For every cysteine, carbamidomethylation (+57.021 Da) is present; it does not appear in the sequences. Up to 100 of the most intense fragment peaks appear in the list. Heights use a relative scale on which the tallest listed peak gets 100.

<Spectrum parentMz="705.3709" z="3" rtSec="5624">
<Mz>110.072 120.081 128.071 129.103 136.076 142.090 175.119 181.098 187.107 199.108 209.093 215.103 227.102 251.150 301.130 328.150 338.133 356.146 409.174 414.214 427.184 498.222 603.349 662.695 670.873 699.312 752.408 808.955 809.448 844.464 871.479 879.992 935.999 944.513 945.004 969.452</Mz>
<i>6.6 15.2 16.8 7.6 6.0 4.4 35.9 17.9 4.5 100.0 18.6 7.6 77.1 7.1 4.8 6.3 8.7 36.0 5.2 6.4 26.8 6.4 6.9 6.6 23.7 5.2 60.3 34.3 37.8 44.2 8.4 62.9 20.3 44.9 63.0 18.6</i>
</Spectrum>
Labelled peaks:
m/z 175.119: y1 +R
m/z 670.873: y10(2+)
m/z 752.408: y11(2+) +Y
m/z 808.955: y12(2+) +I
m/z 844.464: y13(2+) +A
m/z 879.992: y14(2+) +A
m/z 944.513: y15(2+) +E
m/z 227.102: b2 +(+26)-EA
m/z 356.146: b3 +E
m/z 427.184: b4 +A
m/z 498.222: b5 +A
m/z 871.479: y14-17(2+)
m/z 935.999: y15-17(2+)
m/z 209.093: b2-18
m/z 338.133: b3-18
m/z 409.174: b4-18
m/z 128.071: a1
m/z 199.108: a2
m/z 328.150: a3
m/z 251.150: int HL
m/z 301.130: int YH
m/z 414.214: int IYH
m/z 110.072: immonium H
m/z 120.081: immonium F
m/z 136.076: immonium Y
Peptide call: (+26)-EAEAAIYHLQLFEELRR
How sure: 40%
Next best: something unlisted, 60%

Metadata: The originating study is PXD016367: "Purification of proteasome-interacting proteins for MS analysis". Species of origin: Homo sapiens. Sample details: strain: HCT116; material: cells; genotype: PSMD6-EGFP-3xFLAG knock-in (homozygous); treatment: formaldehyde cross-linking 0.2%; extract: anti-FLAG pull-down, FLAG peptide elution. Proteins were digested with trypsin. The instrument in this experiment was Q Exactive; ions were fragmented by HCD.